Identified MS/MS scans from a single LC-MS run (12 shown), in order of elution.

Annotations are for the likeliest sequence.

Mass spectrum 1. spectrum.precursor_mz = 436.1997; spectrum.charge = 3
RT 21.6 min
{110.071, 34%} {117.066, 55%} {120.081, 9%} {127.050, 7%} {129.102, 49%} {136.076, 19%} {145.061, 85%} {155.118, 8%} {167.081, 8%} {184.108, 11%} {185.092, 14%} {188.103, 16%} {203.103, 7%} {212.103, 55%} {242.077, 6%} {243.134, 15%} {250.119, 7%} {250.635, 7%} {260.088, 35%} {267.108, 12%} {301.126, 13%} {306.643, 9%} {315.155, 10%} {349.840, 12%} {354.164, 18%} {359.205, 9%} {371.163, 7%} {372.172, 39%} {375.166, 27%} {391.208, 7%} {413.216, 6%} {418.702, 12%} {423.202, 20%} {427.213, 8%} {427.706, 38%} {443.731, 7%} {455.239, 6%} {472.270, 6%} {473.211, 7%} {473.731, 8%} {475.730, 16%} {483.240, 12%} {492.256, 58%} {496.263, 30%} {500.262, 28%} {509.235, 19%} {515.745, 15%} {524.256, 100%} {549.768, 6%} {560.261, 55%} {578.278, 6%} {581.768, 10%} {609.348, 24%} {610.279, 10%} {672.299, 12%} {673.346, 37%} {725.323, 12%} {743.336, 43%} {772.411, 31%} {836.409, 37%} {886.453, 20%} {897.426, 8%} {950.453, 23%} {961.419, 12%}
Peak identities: 423.202 = y3 +RM[Oxidation]T, 212.103 = y3++, 560.261 = y4 +H, 673.346 = y5 +L, 836.409 = y6 +Y, 950.453 = y7 +N, 475.730 = y7++, 524.256 = y8++ +P, 349.840 = y8+++, 581.768 = y9++ +D, 610.279 = y10++ +G, 145.061 = b2 +SG, 260.088 = b3 +D, 203.103 = y2-CH4SO, 359.205 = y3-CH4SO, 496.263 = y4-CH4SO, 609.348 = y5-CH4SO, 772.411 = y6-CH4SO, 886.453 = y7-CH4SO, 443.731 = y7-CH4SO++, 492.256 = y8-CH4SO++, 515.745 = y8-NH3++, 549.768 = y9-CH4SO++, 578.278 = y10-CH4SO++, 127.050 = b2-H2O, 242.077 = b3-H2O, 117.066 = a2, 375.166 = int. PNY, 110.071 = Imm-H, 136.076 = Imm-Y
Best hit: SGDPNYLHRM[Oxidation]T
Confidence: secure
Modifications: oxidation on M10 | Mass error: +0.1 ppm | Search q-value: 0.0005

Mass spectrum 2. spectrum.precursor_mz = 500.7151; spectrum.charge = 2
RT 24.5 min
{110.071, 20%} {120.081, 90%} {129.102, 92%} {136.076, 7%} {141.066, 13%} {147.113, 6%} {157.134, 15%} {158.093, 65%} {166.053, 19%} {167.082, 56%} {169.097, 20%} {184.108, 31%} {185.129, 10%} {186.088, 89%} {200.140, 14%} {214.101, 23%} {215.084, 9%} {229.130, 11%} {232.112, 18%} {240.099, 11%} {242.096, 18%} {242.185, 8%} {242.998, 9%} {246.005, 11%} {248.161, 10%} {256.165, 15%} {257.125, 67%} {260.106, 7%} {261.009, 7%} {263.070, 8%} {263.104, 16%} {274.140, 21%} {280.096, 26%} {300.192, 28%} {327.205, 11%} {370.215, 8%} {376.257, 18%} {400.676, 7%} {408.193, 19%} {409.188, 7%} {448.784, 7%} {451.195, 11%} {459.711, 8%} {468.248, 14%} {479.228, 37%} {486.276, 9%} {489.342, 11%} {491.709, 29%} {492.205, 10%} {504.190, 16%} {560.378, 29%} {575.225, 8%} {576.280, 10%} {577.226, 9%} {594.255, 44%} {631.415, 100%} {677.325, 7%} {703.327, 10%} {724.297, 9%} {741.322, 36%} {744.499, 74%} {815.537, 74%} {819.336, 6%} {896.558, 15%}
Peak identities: 166.053 = y1 +M[Oxidation], 280.096 = y2 +N, 408.193 = y3 +K, 479.228 = y4 +A, 594.255 = y5 +D, 741.322 = y6 +F, 260.106 = b2 +QM, 263.070 = y2-NH3, 577.226 = y5-NH3, 677.325 = y6-CH4SO, 724.297 = y6-NH3, 242.096 = b2-H2O, 504.190 = b4-H2O, 575.225 = b5-H2O, 703.327 = b6-H2O, 409.188 = b7-H2O++, 232.112 = a2, 491.709 = p-H2O++, 492.205 = p-NH3++, 120.081 = Imm-F
Best hit: QMFDAKNM[Oxidation]
Confidence: secure
Modifications: oxidation on M8 | Mass error: +0.3 ppm | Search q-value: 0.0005

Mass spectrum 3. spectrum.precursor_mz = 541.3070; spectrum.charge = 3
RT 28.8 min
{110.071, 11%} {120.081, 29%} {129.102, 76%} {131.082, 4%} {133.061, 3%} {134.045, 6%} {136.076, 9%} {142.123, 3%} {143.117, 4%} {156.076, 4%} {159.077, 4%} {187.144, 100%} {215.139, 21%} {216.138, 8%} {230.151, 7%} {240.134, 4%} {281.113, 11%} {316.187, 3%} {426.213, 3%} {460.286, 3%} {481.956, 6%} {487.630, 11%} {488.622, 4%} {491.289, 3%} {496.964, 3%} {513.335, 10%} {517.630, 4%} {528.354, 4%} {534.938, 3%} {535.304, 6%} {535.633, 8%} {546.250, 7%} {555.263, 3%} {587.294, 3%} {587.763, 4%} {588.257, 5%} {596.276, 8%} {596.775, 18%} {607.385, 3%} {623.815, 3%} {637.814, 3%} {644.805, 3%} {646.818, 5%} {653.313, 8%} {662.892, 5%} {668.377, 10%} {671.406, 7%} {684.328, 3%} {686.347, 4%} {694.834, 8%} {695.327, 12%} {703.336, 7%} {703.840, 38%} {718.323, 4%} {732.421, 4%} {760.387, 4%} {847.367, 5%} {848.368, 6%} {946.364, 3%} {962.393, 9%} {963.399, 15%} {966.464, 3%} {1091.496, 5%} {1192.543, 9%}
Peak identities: 134.045 = y1 +D, 281.113 = y2 +F, 684.328 = y5 +KFQ, 966.464 = y8 +GPQ, 668.377 = y11++ +KLK, 732.421 = y12++ +K, 517.630 = y13+++ +S, 159.077 = b2 +AS, 528.354 = b5 +KKL, 671.406 = b12++, 662.892 = b12-NH3++, 131.082 = a2, 535.304 = p-H2O+++, 535.633 = p-NH3+++, 120.081 = Imm-F
Best hit: ASKKLKGPQKFQFD
Confidence: secure
Modifications: none | Mass error: +0.2 ppm | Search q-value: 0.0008

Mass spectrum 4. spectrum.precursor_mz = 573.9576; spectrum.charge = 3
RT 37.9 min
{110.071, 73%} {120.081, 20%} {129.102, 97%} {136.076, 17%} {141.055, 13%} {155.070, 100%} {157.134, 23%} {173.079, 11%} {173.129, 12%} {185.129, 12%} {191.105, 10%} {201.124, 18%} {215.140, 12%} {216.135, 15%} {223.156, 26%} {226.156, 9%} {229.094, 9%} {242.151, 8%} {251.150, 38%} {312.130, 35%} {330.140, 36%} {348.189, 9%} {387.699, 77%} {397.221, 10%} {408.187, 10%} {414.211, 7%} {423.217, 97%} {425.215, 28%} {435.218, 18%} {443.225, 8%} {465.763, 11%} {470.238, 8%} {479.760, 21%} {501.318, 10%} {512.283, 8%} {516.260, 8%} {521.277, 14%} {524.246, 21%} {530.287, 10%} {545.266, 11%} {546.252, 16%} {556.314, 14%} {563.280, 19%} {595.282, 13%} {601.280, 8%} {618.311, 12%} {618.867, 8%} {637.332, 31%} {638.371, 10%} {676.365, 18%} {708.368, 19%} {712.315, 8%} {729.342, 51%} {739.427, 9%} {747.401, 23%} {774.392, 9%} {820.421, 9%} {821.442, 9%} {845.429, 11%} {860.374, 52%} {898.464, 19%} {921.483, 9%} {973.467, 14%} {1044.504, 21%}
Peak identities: 348.189 = y3 +KNS, 435.218 = y4 +S, 563.280 = y5 +Q, 676.365 = y6 +I, 747.401 = y7 +A, 601.280 = b5, 729.342 = b6 +Q, 973.467 = b8 +ML, 1044.504 = b9 +A, 545.266 = y5-H2O, 546.252 = y5-NH3, 712.315 = b6-NH3
Best hit: KEVDEQMLAIQSKNS
Confidence: secure
Modifications: none | Mass error: +0.0 ppm | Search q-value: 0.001
Likely interfering peptide: HLTGDIHAITA [z=2] - 251.150 = b2, 512.283 = y5, 524.246 = b5, 637.332 = b6, 774.392 = b7, 845.429 = b8, 898.464 = y9

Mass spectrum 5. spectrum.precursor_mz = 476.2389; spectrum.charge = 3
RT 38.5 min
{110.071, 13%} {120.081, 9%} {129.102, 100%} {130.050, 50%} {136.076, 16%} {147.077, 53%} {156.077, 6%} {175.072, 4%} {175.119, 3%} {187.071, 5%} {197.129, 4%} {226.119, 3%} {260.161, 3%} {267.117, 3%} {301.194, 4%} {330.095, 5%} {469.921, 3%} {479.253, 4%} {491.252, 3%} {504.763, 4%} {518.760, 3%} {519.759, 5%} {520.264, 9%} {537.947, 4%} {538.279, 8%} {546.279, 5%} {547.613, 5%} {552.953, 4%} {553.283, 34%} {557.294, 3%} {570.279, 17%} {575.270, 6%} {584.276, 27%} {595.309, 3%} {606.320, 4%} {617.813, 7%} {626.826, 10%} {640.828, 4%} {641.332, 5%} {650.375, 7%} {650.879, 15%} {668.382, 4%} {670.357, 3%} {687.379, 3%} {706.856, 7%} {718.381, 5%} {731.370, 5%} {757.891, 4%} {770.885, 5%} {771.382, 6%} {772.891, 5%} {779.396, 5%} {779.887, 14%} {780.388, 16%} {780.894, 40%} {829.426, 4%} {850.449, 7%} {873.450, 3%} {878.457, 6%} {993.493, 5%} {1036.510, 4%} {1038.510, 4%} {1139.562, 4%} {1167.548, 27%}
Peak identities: 147.077 = y1 +Q, 260.161 = y2 +I, 626.826 = y10++, 175.072 = b2 +SS, 687.379 = b6, 850.449 = b7 +Y, 491.252 = b8++ +M, 1038.510 = b9 +G, 519.759 = b9++, 1167.548 = b10 +E, 584.276 = b10++, 640.828 = b11++ +I, 130.050 = y1-NH3, 617.813 = y10-H2O++, 670.357 = b6-NH3, 575.270 = b10-H2O++, 1139.562 = a10, 136.076 = Imm-Y, 641.332 = b11++ isotope
Best hit: SSDKRLYMGEIQ
Confidence: secure
Modifications: none | Mass error: +1.9 ppm | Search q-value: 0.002

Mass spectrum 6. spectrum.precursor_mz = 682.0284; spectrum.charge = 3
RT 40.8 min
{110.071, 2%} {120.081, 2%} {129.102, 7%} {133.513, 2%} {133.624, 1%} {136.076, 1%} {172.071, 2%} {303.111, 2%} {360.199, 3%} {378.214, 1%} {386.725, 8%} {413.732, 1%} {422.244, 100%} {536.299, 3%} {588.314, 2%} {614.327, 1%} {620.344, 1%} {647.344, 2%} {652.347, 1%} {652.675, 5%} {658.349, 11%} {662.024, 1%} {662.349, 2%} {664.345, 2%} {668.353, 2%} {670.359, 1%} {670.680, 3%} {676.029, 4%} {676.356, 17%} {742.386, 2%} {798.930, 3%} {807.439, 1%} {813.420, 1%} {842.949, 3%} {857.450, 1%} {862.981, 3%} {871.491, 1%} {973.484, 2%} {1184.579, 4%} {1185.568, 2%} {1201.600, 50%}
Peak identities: 360.199 = y3 +RNA, 588.314 = y5 +ID, 422.244 = y7++ +VR, 536.299 = y9++ +ID, 807.439 = y14++, 871.491 = y15++ +K, 172.071 = b2 +NG, 303.111 = b3 +M, 973.484 = b9, 1201.600 = b11 +ID, 842.949 = b15++, 413.732 = y7-NH3++, 670.359 = y11-NH3++, 742.386 = y13-NH3++, 798.930 = y14-NH3++, 862.981 = y15-NH3++, 1184.579 = b11-NH3, 676.029 = p-H2O+++, 676.356 = p-NH3+++
Best hit: NGMKLSGREIDVRIDRNA
Confidence: probable
Modifications: none | Mass error: -0.5 ppm | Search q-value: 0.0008

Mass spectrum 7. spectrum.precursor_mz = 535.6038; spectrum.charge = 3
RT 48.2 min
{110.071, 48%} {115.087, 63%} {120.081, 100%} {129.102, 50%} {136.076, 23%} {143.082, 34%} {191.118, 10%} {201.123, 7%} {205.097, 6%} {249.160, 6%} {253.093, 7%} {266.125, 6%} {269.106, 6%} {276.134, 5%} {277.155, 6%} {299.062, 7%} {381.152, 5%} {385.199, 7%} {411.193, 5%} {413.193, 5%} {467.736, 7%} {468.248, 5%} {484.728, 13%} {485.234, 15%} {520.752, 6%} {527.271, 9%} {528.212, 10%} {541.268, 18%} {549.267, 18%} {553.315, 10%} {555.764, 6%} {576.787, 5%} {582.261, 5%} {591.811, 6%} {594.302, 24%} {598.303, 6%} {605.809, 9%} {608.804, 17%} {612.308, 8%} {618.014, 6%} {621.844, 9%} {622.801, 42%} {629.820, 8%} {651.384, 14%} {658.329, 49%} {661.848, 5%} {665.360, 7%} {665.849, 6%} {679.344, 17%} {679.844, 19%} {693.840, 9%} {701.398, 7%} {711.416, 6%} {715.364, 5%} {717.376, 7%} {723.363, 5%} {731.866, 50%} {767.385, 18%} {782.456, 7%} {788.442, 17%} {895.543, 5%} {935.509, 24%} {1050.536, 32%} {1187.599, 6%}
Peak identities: 651.384 = y5, 788.442 = y6 +H, 935.509 = y7 +F, 1050.536 = y8 +D, 1187.599 = y9 +H, 594.302 = y9++, 629.820 = y10++ +A, 658.329 = y11++ +G, 731.866 = y12++ +F, 767.385 = y13++ +A, 143.082 = b2 +AA, 555.764 = b10++, 612.308 = b11++ +I, 693.840 = b12++ +Y, 201.123 = y2-H2O, 115.087 = a2, 205.097 = int. FG, 249.160 = int. IY-CO, 253.093 = int. HD, 266.125 = int. GAH, 276.134 = int. AFG, 277.155 = int. IY, 381.152 = int. GAHD, 413.193 = int. FGAH, 110.071 = Imm-H, 120.081 = Imm-F, 136.076 = Imm-Y
Best hit: AAFGAHDFHRIYIS
Confidence: secure
Modifications: none | Mass error: +0.0 ppm | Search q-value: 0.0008

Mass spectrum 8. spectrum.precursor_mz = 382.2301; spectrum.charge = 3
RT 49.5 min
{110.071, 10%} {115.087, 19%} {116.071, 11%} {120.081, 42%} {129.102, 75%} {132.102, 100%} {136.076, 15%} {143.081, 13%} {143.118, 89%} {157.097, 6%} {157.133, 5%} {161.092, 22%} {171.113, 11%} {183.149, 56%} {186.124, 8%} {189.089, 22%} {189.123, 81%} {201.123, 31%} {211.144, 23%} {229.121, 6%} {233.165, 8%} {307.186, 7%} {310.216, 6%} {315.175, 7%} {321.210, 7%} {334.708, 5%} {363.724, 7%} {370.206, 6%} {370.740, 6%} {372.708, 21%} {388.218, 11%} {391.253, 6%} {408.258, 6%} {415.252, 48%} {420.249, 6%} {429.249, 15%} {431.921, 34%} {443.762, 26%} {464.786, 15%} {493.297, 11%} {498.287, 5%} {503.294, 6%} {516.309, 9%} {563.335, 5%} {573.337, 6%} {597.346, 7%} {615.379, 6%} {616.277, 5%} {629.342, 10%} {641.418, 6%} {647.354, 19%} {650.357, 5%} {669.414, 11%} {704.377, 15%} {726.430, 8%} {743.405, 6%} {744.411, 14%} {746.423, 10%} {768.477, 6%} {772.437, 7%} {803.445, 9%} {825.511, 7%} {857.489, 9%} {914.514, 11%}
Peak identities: 132.102 = y1 +L, 189.123 = y2 +G, 189.089 = b2 +ST, 388.218 = b4 +KA, 516.309 = b5 +K, 647.354 = b6 +M, 744.411 = b7 +P, 372.708 = b7++, 857.489 = b8 +I, 429.249 = b8++, 171.113 = y2-H2O, 370.206 = b4-H2O, 629.342 = b6-H2O, 315.175 = b6-H2O++, 420.249 = b8-H2O++, 498.287 = b10-H2O++, 161.092 = a2
Best hit: STKAKMPIVGL
Confidence: secure
Modifications: none | Mass error: -0.1 ppm | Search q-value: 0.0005

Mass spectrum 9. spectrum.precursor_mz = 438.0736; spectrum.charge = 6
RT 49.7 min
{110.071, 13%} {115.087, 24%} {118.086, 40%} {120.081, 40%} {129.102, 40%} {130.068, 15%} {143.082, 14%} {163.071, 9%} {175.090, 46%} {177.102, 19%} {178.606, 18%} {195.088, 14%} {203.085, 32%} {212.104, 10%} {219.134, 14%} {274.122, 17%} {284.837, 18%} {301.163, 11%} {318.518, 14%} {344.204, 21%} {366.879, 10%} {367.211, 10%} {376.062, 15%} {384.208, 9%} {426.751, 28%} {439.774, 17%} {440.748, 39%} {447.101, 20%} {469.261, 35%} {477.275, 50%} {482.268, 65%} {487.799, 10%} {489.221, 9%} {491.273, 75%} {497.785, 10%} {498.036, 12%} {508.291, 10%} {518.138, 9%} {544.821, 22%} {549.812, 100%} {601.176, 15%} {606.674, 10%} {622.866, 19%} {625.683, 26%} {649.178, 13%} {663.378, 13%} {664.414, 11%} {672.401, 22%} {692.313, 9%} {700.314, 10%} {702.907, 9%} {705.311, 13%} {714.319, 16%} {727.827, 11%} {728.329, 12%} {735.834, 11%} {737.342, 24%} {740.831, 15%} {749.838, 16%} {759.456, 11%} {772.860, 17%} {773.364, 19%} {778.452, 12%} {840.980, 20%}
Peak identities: 508.291 = y4, 702.907 = y11++, 759.456 = y12++ +L, 840.980 = y13++ +Y, 606.674 = y14+++ +H, 625.683 = y15+++ +G, 663.378 = y16+++ +I, 301.163 = b3 +GRS, 489.221 = b5 +MG, 110.071 = Imm-H, 120.081 = Imm-F
Best hit: GRSMGFIGHYLDQKRLKQGLYR
Confidence: probable
Modifications: none | Mass error: +0.5 ppm | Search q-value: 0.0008

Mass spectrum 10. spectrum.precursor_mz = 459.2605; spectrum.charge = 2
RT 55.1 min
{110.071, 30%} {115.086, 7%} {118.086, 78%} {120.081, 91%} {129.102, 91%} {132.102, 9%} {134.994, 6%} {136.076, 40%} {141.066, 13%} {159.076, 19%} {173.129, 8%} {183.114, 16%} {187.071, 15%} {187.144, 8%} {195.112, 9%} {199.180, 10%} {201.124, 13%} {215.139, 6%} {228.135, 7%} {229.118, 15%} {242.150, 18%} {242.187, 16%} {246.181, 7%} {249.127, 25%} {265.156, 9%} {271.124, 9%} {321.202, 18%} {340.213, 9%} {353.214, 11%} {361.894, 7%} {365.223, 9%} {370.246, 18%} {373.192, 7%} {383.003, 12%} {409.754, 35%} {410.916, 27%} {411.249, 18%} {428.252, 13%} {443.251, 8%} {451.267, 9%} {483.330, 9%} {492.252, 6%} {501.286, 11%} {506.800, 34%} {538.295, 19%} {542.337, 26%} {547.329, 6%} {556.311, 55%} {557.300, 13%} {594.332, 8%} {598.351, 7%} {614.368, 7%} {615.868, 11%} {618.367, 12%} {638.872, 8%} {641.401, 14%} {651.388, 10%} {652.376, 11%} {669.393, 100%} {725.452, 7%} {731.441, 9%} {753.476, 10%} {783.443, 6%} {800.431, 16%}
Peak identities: 118.086 = y1 +V, 249.127 = y2 +M, 618.367 = y5 +KQL, 731.441 = y6 +L, 187.071 = b2 +AD, 428.252 = b4 +LK, 556.311 = b5 +Q, 669.393 = b6 +L, 800.431 = b7 +M, 538.295 = b5-H2O, 651.388 = b6-H2O, 652.376 = b6-NH3, 159.076 = a2, 641.401 = a6, 370.246 = int. LKQ, 373.192 = int. QLM, 483.330 = int. LKQL, 501.286 = int. KQLM
Best hit: ADLKQLMV
Confidence: secure
Modifications: none | Mass error: +1.4 ppm | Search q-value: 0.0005

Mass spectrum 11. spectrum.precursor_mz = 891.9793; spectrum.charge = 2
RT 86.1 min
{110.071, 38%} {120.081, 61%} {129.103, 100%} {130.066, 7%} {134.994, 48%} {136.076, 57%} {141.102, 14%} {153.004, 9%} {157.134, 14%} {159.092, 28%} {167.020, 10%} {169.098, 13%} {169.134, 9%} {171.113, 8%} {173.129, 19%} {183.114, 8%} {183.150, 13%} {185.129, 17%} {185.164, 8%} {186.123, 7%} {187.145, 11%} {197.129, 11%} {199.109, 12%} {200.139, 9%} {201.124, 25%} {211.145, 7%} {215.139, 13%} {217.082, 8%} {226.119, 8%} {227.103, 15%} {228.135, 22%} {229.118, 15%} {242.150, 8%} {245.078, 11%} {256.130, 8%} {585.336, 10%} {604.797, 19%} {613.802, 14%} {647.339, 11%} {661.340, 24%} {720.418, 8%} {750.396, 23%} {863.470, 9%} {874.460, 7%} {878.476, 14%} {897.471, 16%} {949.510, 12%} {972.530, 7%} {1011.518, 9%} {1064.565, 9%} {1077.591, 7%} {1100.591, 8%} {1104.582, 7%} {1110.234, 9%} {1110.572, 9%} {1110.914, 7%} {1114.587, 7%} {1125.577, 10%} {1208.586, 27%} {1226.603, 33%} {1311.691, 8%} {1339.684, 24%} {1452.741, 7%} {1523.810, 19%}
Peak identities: 750.396 = b6, 897.471 = b7 +F, 1011.518 = b8 +N, 1226.603 = b11 +GGT, 613.802 = b11++, 1339.684 = b12 +I, 1523.810 = b14 +LA, 242.150 = y3-H2O, 1208.586 = b11-H2O, 604.797 = b11-H2O++, 661.340 = b12-H2O++, 1311.691 = a12, 120.081 = Imm-F, 136.076 = Imm-Y
Best hit: RFSPYVFNGGTILAIAG
Confidence: probable
Modifications: none | Mass error: -1.3 ppm | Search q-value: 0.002

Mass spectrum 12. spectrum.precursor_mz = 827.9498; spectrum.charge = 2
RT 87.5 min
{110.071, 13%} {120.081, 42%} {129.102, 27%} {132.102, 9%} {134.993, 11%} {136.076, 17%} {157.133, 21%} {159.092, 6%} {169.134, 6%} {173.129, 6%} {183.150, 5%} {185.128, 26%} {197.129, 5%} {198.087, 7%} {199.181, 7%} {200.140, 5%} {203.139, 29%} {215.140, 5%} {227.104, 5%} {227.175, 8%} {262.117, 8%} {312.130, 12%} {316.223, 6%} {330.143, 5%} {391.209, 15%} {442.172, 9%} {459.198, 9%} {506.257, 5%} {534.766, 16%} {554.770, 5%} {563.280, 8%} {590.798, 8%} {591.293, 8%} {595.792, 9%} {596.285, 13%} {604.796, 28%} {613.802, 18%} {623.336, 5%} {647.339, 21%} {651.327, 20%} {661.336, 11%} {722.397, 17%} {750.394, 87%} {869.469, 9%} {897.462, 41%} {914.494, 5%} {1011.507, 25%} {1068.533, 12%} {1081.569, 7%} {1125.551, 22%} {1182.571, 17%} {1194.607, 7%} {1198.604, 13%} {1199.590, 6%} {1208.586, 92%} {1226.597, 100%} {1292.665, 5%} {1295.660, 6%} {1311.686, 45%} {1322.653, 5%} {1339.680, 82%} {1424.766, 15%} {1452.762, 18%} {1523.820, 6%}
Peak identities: 132.102 = y1 +I, 203.139 = y2 +A, 316.223 = y3 +L, 391.209 = b3 +RFS, 651.327 = b5 +PY, 750.394 = b6 +V, 897.462 = b7 +F, 1011.507 = b8 +N, 506.257 = b8++, 1068.533 = b9 +G, 534.766 = b9++, 1125.551 = b10 +G, 563.280 = b10++, 1226.597 = b11 +T, 613.802 = b11++, 1339.680 = b12 +I, 1452.762 = b13 +L, 185.128 = y2-H2O, 554.770 = b10-NH3++, 1208.586 = b11-H2O, 604.796 = b11-H2O++, 1322.653 = b12-NH3, 661.336 = b12-H2O++, 722.397 = a6, 869.469 = a7, 1198.604 = a11, 1311.686 = a12, 1424.766 = a13, 197.129 = int. TI-H2O, 199.181 = int. IL-CO, 215.140 = int. TI, 227.175 = int. IL, 262.117 = int. FN, 330.143 = int. NGGT, 120.081 = Imm-F, 136.076 = Imm-Y
Best hit: RFSPYVFNGGTILAI
Confidence: secure
Modifications: none | Mass error: -1.7 ppm | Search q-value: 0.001

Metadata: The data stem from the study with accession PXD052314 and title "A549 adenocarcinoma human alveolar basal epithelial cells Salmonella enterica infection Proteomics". The study's record names Escherichia coli and Homo sapiens. Data were acquired on peptides that had not been treated with a protease. MS instrument: Orbitrap Exploris 480 | fragmentation: HCD.